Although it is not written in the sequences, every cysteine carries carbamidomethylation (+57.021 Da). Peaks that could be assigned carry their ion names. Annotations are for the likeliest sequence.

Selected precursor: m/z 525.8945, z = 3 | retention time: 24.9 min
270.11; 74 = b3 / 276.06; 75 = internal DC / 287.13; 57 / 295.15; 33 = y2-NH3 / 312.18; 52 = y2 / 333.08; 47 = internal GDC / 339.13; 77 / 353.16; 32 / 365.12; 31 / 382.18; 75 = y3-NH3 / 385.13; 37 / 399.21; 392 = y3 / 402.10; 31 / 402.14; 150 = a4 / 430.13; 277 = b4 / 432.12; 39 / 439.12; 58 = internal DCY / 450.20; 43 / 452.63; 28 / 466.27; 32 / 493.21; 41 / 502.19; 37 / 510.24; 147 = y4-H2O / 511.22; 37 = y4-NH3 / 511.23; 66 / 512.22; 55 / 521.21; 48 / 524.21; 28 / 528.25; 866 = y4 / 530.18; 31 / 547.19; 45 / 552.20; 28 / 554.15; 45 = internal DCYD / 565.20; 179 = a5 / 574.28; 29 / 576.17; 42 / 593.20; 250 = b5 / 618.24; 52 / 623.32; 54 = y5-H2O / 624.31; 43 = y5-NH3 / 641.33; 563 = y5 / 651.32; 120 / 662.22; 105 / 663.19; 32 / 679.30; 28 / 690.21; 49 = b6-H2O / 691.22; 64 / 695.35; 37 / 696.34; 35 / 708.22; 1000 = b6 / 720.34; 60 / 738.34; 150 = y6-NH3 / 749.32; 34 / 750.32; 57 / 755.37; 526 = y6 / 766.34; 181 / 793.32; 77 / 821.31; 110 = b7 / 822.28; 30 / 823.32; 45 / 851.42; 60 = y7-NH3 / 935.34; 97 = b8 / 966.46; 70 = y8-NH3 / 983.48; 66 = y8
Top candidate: PGDCYDINLESHR (prob. 99%)
Modifications: only the fixed ones | Error: -10.6 ppm | Explained intensity: 75% | Cleavages seen: 9 of 12 | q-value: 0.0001 | Precursor neutral mass: 1574.662 Da

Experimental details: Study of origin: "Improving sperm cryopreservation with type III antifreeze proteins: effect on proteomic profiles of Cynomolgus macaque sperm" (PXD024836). Recorded for this sample: organism: Macaca fascicularis; material: sperm. Protease used: trypsin. Instrument for these spectra: timsTOF Pro.